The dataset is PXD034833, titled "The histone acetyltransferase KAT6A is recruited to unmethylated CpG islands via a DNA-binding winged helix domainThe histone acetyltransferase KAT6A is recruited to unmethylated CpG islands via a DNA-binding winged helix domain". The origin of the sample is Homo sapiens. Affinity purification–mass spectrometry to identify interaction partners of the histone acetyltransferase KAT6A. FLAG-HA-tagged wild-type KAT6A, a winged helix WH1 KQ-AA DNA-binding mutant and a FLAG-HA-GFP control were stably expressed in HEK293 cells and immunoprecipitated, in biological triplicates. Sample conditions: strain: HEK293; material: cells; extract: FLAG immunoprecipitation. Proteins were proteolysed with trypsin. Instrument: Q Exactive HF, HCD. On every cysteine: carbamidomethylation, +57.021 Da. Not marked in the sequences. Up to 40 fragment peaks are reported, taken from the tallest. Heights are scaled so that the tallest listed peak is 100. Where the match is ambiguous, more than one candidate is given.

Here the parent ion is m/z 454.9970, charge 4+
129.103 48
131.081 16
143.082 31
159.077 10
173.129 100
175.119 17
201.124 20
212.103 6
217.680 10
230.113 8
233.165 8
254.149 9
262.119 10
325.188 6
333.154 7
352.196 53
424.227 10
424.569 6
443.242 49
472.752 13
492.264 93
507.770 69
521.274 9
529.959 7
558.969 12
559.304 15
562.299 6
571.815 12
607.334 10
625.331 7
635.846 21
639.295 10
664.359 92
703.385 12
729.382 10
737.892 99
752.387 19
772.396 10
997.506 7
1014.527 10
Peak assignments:
175.119 y1 +R
703.385 y6
352.196 y6^2+
1014.527 y9 +PVD
507.770 y9^2+
571.815 y10^2+ +K
607.334 y11^2+ +A
635.846 y12^2+ +G
664.359 y13^2+ +G
443.242 y13^3+
737.892 y14^2+ +F
492.264 y14^3+
529.959 y15^3+ +I
558.969 y16^3+ +S
143.082 b2 +AA
230.113 b3 +S
997.506 y9-NH3
729.382 y14-NH3^2+
212.103 b3-H2O
325.188 b4-H2O
131.081 AS-CO internal
159.077 AS internal
173.129 SI-CO internal
201.124 SI internal
262.119 FGG internal
333.154 FGGA internal
559.304 y16^3+ M+1
Best hit: AASIFGGAKPVDTAARER 99%
Formula: C78H129N25O25 | Calculated monoisotopic mass: 1815.9591 Da | Precursor mass error: -0.1 ppm | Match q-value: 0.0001 | From protein: Eukaryotic translation initiation factor 4B (EIF4B, P23588) | Species: Homo sapiens | Neutral mass: 1815.959 Da | Stretches of unproven order: P10-D12, T13-E17